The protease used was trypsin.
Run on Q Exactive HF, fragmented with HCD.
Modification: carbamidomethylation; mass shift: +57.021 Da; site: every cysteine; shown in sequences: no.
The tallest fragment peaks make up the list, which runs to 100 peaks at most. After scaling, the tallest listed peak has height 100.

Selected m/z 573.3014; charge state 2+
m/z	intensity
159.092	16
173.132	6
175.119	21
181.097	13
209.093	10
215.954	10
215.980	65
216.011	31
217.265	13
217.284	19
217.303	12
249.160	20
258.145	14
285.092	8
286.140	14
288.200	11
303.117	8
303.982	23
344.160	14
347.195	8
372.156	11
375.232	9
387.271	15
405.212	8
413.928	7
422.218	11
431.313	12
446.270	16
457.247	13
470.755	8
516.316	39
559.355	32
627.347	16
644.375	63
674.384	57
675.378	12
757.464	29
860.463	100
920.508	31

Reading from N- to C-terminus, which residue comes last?
Arginine (R).

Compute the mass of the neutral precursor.
1144.588 Da, the result of (m/z minus 1.00728) times 2.

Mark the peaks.
159.092 W immonium
175.119 y1
258.145 a3
286.140 b3
375.232 y3
422.218 y7-NH3++
446.270 y4
559.355 y5
674.384 y6
860.463 y7

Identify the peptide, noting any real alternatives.
DGIWDLAVTR (99%)

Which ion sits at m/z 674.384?
m/z 674.384: y6, the last 6 residues (DLAVTR), charge 1+.